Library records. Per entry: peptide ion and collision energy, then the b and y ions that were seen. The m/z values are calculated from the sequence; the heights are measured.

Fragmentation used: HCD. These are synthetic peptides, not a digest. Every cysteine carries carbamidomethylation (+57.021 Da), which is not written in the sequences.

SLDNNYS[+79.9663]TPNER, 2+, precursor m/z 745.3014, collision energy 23
#1 175.119,11 "y1"
#2 201.123,21 "b2"
#3 316.150,20 "b3"
#4 430.193,10 "b4"
#5 515.257,100 "y4"
#6 544.236,25 "b5"
#7 587.730,27 "y9^2"
#8 616.305,29 "y5"
#9 645.243,55 "y10^2"
#10 707.299,33 "b6"
#11 783.303,72 "y6"
#12 946.367,29 "y7"
#13 1060.410,18 "y8"
#14 1174.453,16 "y9"
#15 1289.479,17 "y10"

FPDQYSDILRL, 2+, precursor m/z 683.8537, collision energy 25
#1 245.128,8 "b2"
#2 288.203,6 "y2"
#3 360.155,9 "b3"
#4 401.287,5 "y3"
#5 488.214,11 "b4"
#6 514.371,13 "y4"
#7 561.793,3 "y9^2"
#8 610.320,100 "y10^2"
#9 618.306,16 "b10^2"
#10 629.398,6 "y5"
#11 651.277,9 "b5"
#12 716.430,29 "y6"
#13 738.309,1 "b6"
#14 853.336,7 "b7"
#15 879.493,26 "y7"
#16 966.420,2 "b8"
#17 1007.552,11 "y8"
#18 1079.504,2 "b9"
#19 1122.579,24 "y9"
#20 1219.632,5 "y10"

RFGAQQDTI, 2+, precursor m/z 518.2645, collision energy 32
#1 132.102,27 "y1"
#2 233.150,28 "y2"
#3 280.651,13 "b5^2"
#4 304.177,8 "b2"
#5 344.680,4 "b6^2"
#6 361.198,8 "b3"
#7 402.193,5 "b7^2"
#8 432.235,54 "b4"
#9 452.717,15 "b8^2"
#10 560.294,81 "b5"
#11 688.353,41 "b6"
#12 803.379,100 "b7"
#13 904.427,32 "b8"

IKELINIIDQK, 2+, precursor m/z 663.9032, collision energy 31
#1 147.113,13 "y1"
#2 242.186,32 "b2"
#3 275.171,36 "y2"
#4 356.224,4 "b6^2"
#5 371.229,31 "b3"
#6 390.198,29 "y3"
#7 484.313,17 "b4"
#8 503.282,24 "y4"
#9 597.397,10 "b5"
#10 607.361,58 "y10^2"
#11 616.366,11 "y5"
#12 711.440,9 "b6"
#13 730.409,42 "y6"
#14 824.524,14 "b7"
#15 843.493,39 "y7"
#16 937.608,4 "b8"
#17 956.578,39 "y8"
#18 1052.635,16 "b9"
#19 1085.620,100 "y9"
#20 1213.715,4 "y10"

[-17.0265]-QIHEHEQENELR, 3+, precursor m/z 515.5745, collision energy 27
#1 175.119,38 "y1"
#2 288.203,82 "y2"
#3 314.646,22 "b5^2"
#4 362.182,42 "b3"
#5 379.167,48 "b6^2"
#6 394.698,8 "y6^2"
#7 417.246,23 "y3"
#8 443.196,100 "b7^2"
#9 459.220,7 "y7^2"
#10 491.225,25 "b4"
#11 507.717,52 "b8^2"
#12 527.749,20 "y8^2"
#13 531.289,80 "y4"
#14 564.739,35 "b9^2"
#15 592.271,70 "y9^2"
#16 628.284,40 "b5"
#17 629.260,61 "b10^2"
#18 660.331,87 "y5"
#19 660.800,32 "y10^2"
#20 757.326,24 "b6"
#21 788.390,39 "y6"
#22 917.432,15 "y7"

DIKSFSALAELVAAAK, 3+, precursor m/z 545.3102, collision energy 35
#1 147.113,17 "y1"
#2 218.150,30 "y2"
#3 229.118,9 "b2"
#4 230.150,4 "y5^2"
#5 286.692,3 "y6^2"
#6 289.187,43 "y3"
#7 339.676,2 "b6^2"
#8 351.213,1 "y7^2"
#9 357.213,5 "b3"
#10 360.224,85 "y4"
#11 386.732,3 "y8^2"
#12 431.737,10 "b8^2"
#13 443.274,2 "y9^2"
#14 444.245,5 "b4"
#15 459.293,87 "y5"
#16 467.256,8 "b9^2"
#17 531.777,4 "b10^2"
#18 572.377,94 "y6"
#19 588.319,2 "b11^2"
#20 591.314,7 "b5"
#21 678.346,13 "b6"
#22 701.419,95 "y7"
#23 703.406,6 "y14^2"
#24 749.383,85 "b7"
#25 772.456,100 "y8"
#26 862.467,24 "b8"
#27 885.540,9 "y9"
#28 933.504,8 "b9"
#29 956.578,1 "y10"
#30 1062.547,10 "b10"
#31 1175.631,2 "b11"

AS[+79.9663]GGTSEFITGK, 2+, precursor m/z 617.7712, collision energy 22
#1 147.113,10 "y1"
#2 204.134,49 "y2"
#3 239.043,26 "b2"
#4 305.182,100 "y3"
#5 353.086,7 "b4"
#6 418.266,25 "y4"
#7 441.732,4 "y8^2"
#8 498.753,7 "y10^2"
#9 565.334,43 "y5"
#10 694.377,29 "y6"
#11 781.409,73 "y7"
#12 882.457,27 "y8"
#13 939.478,17 "y9"
#14 996.500,42 "y10"